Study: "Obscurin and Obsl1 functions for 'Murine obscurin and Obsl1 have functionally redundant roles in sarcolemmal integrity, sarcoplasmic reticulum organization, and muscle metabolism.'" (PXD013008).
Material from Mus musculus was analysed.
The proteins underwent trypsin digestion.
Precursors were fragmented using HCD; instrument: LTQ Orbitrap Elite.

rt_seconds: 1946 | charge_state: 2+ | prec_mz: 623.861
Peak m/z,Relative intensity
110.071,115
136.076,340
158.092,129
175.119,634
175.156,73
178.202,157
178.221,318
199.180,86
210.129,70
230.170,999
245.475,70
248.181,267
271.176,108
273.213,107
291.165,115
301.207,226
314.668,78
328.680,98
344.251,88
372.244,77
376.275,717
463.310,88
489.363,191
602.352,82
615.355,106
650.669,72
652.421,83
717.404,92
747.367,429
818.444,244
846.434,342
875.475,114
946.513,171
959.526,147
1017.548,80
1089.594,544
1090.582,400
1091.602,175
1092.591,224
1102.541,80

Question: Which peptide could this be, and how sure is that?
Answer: [+229.1629]-AAGTC[+57.0215]GVLLR
Certainty: 99%

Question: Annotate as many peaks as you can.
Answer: y1-17 at 158.092, y1 at 175.119, tag ion at 230.170, y2-17 at 271.176, a1 at 273.213, b1 at 301.207, a2 at 344.251, b2 at 372.244, prec-17^2 at 615.355, y6 at 717.404, b6 at 747.367, a7 at 818.444, b7 at 846.434, y8 at 875.475, y9 at 946.513, b8 at 959.526